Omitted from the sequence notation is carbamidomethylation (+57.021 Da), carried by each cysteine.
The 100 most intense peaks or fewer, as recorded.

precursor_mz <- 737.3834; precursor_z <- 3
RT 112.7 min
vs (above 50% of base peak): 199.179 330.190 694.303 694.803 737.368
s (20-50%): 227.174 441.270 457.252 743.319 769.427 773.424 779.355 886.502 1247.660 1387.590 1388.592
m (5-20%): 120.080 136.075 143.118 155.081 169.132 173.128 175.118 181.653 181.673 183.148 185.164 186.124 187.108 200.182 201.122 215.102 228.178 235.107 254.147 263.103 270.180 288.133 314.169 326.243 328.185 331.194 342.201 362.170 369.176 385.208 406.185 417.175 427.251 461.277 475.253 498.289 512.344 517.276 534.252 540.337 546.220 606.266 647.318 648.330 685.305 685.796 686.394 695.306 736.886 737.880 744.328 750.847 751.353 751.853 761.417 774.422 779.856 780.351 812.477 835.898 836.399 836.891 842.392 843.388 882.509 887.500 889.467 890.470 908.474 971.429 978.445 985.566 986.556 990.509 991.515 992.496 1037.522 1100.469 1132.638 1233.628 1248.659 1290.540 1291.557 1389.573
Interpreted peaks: 175.118 -> y1 +R; 406.185 -> y3 +AC; 606.266 -> y5 +AE; 743.319 -> y6 +H; 842.392 -> y7 +V; 971.429 -> y8 +E; 1100.469 -> y9 +E; 1290.540 -> y10 +W[Trp->Kynurenin]; 1387.590 -> y11 +P; 694.303 -> y11^2+; 750.847 -> y12^2+ +L; 779.355 -> y13^2+ +G; 835.898 -> y14^2+ +I; 227.174 -> b2 +LL; 326.243 -> b3 +V; 441.270 -> b4 +D; 540.337 -> b5 +V; 685.305 -> y11-H2O^2+; 685.796 -> y11-NH3^2+; 199.179 -> a2; 512.344 -> a5; 270.180 -> VIG internal; 314.169 -> VDV internal; 328.185 -> LVD internal; 385.208 -> DVIG internal; 417.175 -> PW[Trp->Kynurenin]E internal; 427.251 -> LVDV internal; 546.220 -> PW[Trp->Kynurenin]EE internal; 200.182 -> a2 M+1; 228.178 -> b2 M+1; 694.803 -> y11^2+ M+1; 695.306 -> y11^2+ M+2; 744.328 -> y6 M+1; 751.353 -> y12^2+ M+1; 751.853 -> y12^2+ M+2; 779.856 -> y13^2+ M+1; 780.351 -> y13^2+ M+2; 836.399 -> y14^2+ M+1; 843.388 -> y7 M+1; 1388.592 -> y11 M+1
Putative peptide: LLVDVIGLPW[Trp->Kynurenin]EEVHAEACR
Est. probability: 90%
Molecular formula: C98H156N26O30S
Precursor error: +3.7 ppm
Share of listed intensity explained: 50%
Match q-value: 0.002
Organism: Mycobacterium tuberculosis
Measured neutral mass: 2209.128 Da

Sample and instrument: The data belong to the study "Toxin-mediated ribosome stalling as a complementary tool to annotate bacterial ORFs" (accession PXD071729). The sample derives from Mycobacterium tuberculosis H37Rv. Digestion enzyme: trypsin. Mass spectrometer: Orbitrap Eclipse.